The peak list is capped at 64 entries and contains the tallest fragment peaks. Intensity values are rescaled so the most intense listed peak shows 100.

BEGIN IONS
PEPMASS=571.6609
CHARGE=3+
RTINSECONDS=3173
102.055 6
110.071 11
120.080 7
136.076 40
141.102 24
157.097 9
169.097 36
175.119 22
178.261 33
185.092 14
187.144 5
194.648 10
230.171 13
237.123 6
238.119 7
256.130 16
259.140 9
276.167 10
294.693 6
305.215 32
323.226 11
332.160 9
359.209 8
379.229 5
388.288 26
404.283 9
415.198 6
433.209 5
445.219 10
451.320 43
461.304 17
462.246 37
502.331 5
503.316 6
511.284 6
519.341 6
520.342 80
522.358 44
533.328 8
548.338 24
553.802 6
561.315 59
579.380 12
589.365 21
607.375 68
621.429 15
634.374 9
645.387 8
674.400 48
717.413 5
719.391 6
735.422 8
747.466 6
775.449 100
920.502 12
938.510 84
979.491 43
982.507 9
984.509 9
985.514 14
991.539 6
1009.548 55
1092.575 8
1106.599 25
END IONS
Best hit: SK(tmtpro)SPAYTLVWTR (0.99)
PTMs: a TMTpro tag on K2; Elemental formula: C73[13C]7H126N18[15N]2O21; Precursor error: +1.6 ppm; Matched intensity: 52%; Protein: Basement membrane-specific heparan sulfate proteoglycan core protein (Hspg2, Q05793); Protein positions: 1796-1807; Organism: Mus musculus; Neutral mass: 1711.961 Da; Stretches of unproven order: S1-K2, A5-T7
Annotation: {"b2": 520.342, "b3": 607.375, "y4": 561.315, "y8": 1009.548, "y5": 674.400, "immonium Y": 136.076, "y3": 462.246, "int(PA)": 169.097, "tag ion": 305.215, "y9": 1106.599, "int(PA-CO)": 141.102, "y1": 175.119, "b3-H2O": 589.365, "int(SPA)": 256.130, "int(SP)": 185.092, "a3": 579.380, "y2": 276.167, "y3-NH3": 445.219, "int(SP-CO)": 157.097, "y2-NH3": 259.140, "int(PAY)": 332.160, "int(SPA-H2O)": 238.119, "y8-H2O": 991.539, "b7-H2O 2+": 511.284, "b2-NH3": 503.316, "y9 2+": 553.802, "b2-H2O": 502.331, "b5-H2O 2+": 379.229, "int(PAYT)": 433.209}

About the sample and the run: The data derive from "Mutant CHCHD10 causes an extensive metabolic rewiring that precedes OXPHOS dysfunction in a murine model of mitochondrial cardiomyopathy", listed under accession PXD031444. In terms of species, the sample is from Mus musculus. The sample: material: heart. Peptides were produced with trypsin as the protease. Instrument and fragmentation method: Orbitrap Fusion Lumos, HCD.